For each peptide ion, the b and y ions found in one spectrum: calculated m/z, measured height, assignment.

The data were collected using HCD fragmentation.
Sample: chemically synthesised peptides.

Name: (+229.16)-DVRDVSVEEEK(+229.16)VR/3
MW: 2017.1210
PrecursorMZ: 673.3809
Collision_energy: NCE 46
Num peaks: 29
175.1190 100 y1
274.1874 24 y2
300.6870 7 b3^2
316.2263 10 y3^2
345.1971 67 b1
358.2004 31 b4^2
380.7476 12 y4^2
444.2656 11 b2
445.2689 18 y5^2
451.2507 5 b6^2
500.7849 4 b7^2
559.3243 12 y7^2
565.3062 8 b8^2
600.3667 4 b3
602.8404 9 y8^2
629.8275 7 b9^2
631.4453 8 y3
652.3746 14 y9^2
694.3488 5 b10^2
709.8881 7 y10^2
715.3936 13 b4
837.4728 21 y12^2
889.5305 6 y5
901.4941 9 b6
922.5119 8 b12^2
1000.5625 4 b7
1018.5731 8 y6
1129.6051 5 b8
1204.6735 5 y8

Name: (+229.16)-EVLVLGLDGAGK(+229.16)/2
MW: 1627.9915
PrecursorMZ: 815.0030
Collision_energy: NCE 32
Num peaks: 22
359.2128 46 b1
376.2757 13 y1
433.2972 24 y2
458.2812 56 b2
504.3343 9 y3
561.3558 100 y4
571.3653 84 b3
670.4337 100 b4
676.3827 32 y5
783.5178 63 b5
789.4668 18 y6
840.5392 26 b6
846.4882 91 y7
953.6233 15 b7
959.5723 71 y8
1058.6407 35 y9
1068.6503 46 b8
1125.6716 5 b9
1171.7247 27 y10
1196.7089 8 b10
1253.7302 4 b11
1270.7932 16 y11

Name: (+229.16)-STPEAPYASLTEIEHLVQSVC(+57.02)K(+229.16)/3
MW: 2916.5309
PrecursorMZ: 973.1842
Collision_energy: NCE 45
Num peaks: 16
317.2022 21 b1
376.2757 45 y1
418.2499 30 b2
536.3064 32 y2
635.3748 11 y3
644.3453 58 b4
715.3824 100 b5
722.4068 24 y4
850.4654 16 y5
949.5338 18 y6
975.4985 21 b7
1046.5356 18 b8
1062.6179 9 y7
1133.5676 15 b9
1246.6517 5 b10
1476.7419 6 b12

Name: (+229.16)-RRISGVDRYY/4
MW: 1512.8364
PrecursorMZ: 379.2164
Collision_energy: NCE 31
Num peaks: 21
181.4623 13 b2^3
182.0812 34 y1
193.6393 4 b1^2
248.1677 6 b4^3
267.1748 31 b5^3
271.6898 4 b2^2
338.5400 55 b7^3
345.1445 8 y2
371.7479 4 b4^2
386.2713 11 b1
390.5737 23 b8^3
400.2586 16 b5^2
444.9281 8 b9^3
449.7928 6 b6^2
501.2456 40 y3
507.3063 56 b7^2
616.2725 100 y4
715.3409 11 y5
772.3624 14 y6
859.3945 15 y7
972.4785 6 y8

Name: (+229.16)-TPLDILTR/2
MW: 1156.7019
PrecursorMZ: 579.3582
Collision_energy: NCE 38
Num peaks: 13
175.1190 46 y1
276.1666 5 y2
331.2179 64 b1
389.2507 5 y3
414.2529 3 y7^2
502.3347 99 y4
541.3547 6 b3
617.3617 7 y5
656.3817 100 b4
730.4457 3 y6
769.4657 31 b5
827.4985 67 y7
882.5498 13 b6

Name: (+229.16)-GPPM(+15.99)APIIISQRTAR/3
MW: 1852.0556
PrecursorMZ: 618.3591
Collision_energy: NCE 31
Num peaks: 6
175.1190 100 y1
287.1917 50 b1
577.8538 50 y10^2
699.3697 100 b5
783.9429 50 y14^2
839.9792 50 b14^2

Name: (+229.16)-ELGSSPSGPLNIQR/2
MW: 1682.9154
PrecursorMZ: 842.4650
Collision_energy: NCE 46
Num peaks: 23
175.1190 49 y1
303.1775 13 y2
359.2128 100 b1
399.2350 2 y7^2
416.2616 7 y3
472.2969 28 b2
529.3184 37 b3
530.3045 10 y4
616.3503 35 b4
643.3886 2 y5
703.3824 48 b5
740.4413 7 y6
797.4628 7 y7
800.4351 2 b6
884.4948 5 y8
887.4672 13 b7
944.4886 27 b8
981.5476 12 y9
1041.5414 1 b9
1068.5796 3 y10
1155.6117 2 y11
1212.6332 5 y12
1325.7172 4 y13

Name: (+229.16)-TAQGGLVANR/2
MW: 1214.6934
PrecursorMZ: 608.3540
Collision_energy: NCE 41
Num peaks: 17
175.1190 96 y1
289.1619 7 y2
331.2179 43 b1
360.1990 9 y3
402.2550 22 b2
459.2674 10 y4
530.3136 17 b3
587.3350 8 b4
629.3729 6 y6
644.3565 84 b5
686.3944 22 y7
757.4406 100 b6
814.4530 19 y8
856.5090 31 b7
885.4901 40 y9
927.5461 8 b8
1041.5890 23 b9

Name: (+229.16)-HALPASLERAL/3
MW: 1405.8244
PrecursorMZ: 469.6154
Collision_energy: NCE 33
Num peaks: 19
132.1019 3 y1
184.1182 4 b1^2
203.1390 1 y2
219.6367 10 b2^2
276.1788 7 b3^2
324.7052 4 b4^2
359.2401 6 y3
360.2237 2 b5^2
367.2291 32 b1
428.7480 36 y8^2
438.2662 100 b2
488.2827 16 y4
551.3503 85 b3
601.3668 13 y5
688.3988 62 y6
719.4402 1 b5
759.4359 46 y7
806.4722 1 b6
856.4887 45 y8

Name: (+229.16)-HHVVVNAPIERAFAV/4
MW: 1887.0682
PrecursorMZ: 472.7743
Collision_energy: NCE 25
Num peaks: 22
118.0863 31 y1
189.1234 11 y2
252.6477 19 b2^2
302.1819 46 b3^2
351.7161 54 b4^2
401.2503 28 b5^2
451.7584 16 y8^2
458.2717 78 b6^2
493.7903 100 b7^2
494.6228 6 b11^3
504.2880 20 b2
518.3018 14 b12^3
563.3300 7 y5
567.3246 11 b13^3
591.0037 6 b14^3
603.3564 15 b3
692.3726 25 y6
702.4249 8 b4
776.9491 7 b12^2
805.4567 16 y7
850.4833 4 b13^2
902.5094 8 y8